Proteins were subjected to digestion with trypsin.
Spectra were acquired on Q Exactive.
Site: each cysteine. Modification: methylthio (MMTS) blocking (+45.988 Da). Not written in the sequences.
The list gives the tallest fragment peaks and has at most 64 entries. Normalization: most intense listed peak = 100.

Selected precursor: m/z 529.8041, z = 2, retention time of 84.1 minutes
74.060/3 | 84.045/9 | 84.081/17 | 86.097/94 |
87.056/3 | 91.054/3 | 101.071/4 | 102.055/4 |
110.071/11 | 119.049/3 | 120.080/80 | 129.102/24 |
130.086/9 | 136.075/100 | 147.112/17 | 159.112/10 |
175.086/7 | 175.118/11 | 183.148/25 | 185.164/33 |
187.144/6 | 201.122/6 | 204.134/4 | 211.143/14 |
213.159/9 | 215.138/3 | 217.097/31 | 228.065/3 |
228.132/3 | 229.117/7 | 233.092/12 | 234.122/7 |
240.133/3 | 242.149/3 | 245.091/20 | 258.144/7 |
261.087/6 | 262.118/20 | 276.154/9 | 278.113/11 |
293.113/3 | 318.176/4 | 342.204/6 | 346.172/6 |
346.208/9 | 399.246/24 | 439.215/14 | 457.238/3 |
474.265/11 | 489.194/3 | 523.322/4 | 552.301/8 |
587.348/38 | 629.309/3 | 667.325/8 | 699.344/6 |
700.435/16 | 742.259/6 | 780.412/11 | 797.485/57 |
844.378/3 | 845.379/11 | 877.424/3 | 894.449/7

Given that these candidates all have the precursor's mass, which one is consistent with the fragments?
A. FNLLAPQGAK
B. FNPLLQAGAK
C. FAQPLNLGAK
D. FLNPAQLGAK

Select B (FNPLLQAGAK). Ion matches (b and y): 4 for A, 8 for B, 1 for C and 2 for D.

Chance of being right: 0.99
Assigned peaks:
* 84.045 = imm Q-17
* 84.081 = imm K-17
* 86.097 = imm L/I
* 87.056 = imm N
* 101.071 = imm Q
* 120.080 = imm F
* 129.102 = y1-18
* 130.086 = y1-17
* 147.112 = y1
* 183.148 = internal PL-28
* 201.122 = y2-17
* 211.143 = internal PL
* 234.122 = a2
* 242.149 = internal LQ
* 245.091 = b2-17
* 258.144 = y3-17
* 262.118 = b2
* 342.204 = y7-17^2
* 346.208 = y4
* 399.246 = y8^2
* 457.238 = y5-17
* 474.265 = y5
* 523.322 = internal PLLQA
* 587.348 = y6
* 700.435 = y7
* 797.485 = y8